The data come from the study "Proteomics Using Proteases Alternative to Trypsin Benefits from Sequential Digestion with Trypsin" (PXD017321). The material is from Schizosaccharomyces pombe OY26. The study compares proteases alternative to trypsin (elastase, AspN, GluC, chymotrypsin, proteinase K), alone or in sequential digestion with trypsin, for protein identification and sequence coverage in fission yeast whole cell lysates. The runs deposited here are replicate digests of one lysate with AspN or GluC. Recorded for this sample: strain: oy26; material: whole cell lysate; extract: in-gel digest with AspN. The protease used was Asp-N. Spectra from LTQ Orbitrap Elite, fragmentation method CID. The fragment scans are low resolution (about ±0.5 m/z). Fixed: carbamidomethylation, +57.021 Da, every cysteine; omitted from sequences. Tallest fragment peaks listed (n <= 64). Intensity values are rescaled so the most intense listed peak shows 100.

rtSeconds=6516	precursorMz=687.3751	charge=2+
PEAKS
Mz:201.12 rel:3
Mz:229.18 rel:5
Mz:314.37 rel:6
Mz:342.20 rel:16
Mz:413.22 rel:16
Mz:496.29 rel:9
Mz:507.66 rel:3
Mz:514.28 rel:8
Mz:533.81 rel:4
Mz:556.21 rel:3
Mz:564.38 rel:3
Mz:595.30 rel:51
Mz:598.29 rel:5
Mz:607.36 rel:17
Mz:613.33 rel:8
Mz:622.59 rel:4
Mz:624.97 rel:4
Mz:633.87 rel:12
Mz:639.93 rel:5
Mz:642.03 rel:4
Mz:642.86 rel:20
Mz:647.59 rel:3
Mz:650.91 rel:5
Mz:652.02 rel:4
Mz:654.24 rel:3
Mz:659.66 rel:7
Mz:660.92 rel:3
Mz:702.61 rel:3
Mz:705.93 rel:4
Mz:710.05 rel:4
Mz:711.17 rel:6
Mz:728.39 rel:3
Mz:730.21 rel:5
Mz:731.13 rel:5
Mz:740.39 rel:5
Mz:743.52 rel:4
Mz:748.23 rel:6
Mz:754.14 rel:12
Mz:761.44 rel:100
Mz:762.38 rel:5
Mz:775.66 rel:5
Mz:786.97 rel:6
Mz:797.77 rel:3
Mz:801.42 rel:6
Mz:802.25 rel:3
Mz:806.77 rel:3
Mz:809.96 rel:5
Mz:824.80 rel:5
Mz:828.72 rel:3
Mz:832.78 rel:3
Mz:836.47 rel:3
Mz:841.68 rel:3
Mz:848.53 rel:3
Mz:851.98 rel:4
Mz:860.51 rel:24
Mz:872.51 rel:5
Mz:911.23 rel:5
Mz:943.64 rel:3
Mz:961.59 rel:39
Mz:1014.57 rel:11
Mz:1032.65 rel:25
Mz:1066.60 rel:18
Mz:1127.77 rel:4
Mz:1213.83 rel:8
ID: [+42.0106]-DALATVPRSLFAA
Assignment confidence: 0.85
Modified residues: acetylation on the N-terminus
Elemental formula: C62H100N16O19
Monoisotopic mass: 1372.7351 Da
Precursor error: +0.4 ppm
Explained intensity: 69%
Bonds covered: 8 of 12
Source protein: NAD-dependent malic enzyme (mae2, P40375)
Measured neutral mass: 1372.736 Da
Annotated peaks: 761.44 = y7, 860.51 = y8, 961.59 = y9, 1032.65 = y10, 229.18 = b2, 342.20 = b3, 413.22 = b4, 514.28 = b5, 613.33 = b6, 1066.60 = b10, 1213.83 = b11, 607.36 = b11++, 642.86 = b12++, 743.52 = y7-H2O, 943.64 = y9-H2O, 1014.57 = y10-H2O, 1127.77 = y11-H2O, 496.29 = b5-H2O, 595.30 = b6-H2O, 848.53 = b8-H2O, 633.87 = b12-H2O++, 201.12 = a2, 762.38 = y7 isotope